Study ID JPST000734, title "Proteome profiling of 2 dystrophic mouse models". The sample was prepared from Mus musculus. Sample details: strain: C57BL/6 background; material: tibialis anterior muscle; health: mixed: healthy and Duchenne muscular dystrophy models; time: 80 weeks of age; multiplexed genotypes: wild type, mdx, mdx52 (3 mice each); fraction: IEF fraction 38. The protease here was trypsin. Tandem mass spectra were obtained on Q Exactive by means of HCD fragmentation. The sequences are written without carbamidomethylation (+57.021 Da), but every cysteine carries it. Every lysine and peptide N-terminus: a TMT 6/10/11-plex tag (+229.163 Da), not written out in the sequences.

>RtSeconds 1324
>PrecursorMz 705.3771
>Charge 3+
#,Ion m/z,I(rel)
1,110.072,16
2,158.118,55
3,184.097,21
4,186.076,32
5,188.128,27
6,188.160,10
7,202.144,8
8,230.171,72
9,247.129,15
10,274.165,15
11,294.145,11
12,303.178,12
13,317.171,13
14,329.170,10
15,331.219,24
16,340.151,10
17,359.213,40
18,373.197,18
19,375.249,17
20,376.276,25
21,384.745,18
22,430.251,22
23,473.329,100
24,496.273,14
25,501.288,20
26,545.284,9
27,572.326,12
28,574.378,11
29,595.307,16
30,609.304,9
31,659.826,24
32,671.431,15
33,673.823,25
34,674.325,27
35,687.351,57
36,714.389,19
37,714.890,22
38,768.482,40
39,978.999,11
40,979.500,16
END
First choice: EAAADTSGREEPPTPK - almost certain, 99%
Theoretical neutral mass: 2113.1057 Da
Bonds covered: 11 of 15
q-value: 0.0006
Protein match: Formin-like protein 1 (Fmnl1, Q9JL26)
Location: 1005-1020
Species: Mus musculus
Explained peaks: 230.171: whole tag, 331.219: a1, 359.213: b1, 376.276: y1, 384.745: y5(2+), 430.251: b2, 473.329: y2, 501.288: b3, 572.326: b4, 574.378: y3, 609.304: b10(2+), 671.431: y4, 673.823: b11(2+), 674.325: b11(2+) M+1, 687.351: b5, 714.389: y11(2+), 714.890: y11(2+) M+1, 768.482: y5